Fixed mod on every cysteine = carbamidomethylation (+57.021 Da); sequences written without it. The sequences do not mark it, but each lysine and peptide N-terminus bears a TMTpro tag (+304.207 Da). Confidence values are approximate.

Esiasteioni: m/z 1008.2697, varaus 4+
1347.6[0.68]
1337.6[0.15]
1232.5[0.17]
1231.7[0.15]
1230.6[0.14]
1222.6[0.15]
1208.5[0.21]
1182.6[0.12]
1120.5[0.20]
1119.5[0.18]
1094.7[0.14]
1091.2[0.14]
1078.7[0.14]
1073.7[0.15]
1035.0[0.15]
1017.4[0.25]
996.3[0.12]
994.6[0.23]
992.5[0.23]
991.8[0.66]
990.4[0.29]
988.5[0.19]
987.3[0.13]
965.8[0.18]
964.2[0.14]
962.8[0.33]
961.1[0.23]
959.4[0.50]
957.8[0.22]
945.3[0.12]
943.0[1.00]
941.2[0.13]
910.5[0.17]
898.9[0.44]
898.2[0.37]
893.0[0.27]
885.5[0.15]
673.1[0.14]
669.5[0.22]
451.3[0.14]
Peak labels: 451.3 = y1, 910.5 = y4, 1337.6 = y9, 669.5 = y9(2+), 885.5 = y10(2+), 1035.0 = y13(2+), 1231.7 = b10, 1347.6 = b21(2+), 1222.6 = y8-H2O, 1078.7 = y14(2+) or y6-H2O
Ranking:
- AVDGVTLTGINQTGDQSGQNKPGSVSSY(+79.97)EK [0.45]
- AVDGVTLTGINQTGDQSGQNKPGSVSS(+79.97)YEK [0.30]
- AVDGVTLTGINQTGDQSGQNKPGSVS(+79.97)SYEK [0.10]

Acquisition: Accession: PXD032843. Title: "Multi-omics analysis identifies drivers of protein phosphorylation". The sample under study is from Mus musculus. Conditions of this sample: strain: Collaborative Cross strains (mixed in multiplex); material: kidney; treatment: fasted 6 hours; extract: Fe-NTA phosphopeptide enrichment; multiplexed samples: male and female mice of 58 Collaborative Cross strains plus pooled reference. Proteolytic enzyme: trypsin. The data were collected using CID fragmentation. Fragment tolerance: 0.5 m/z.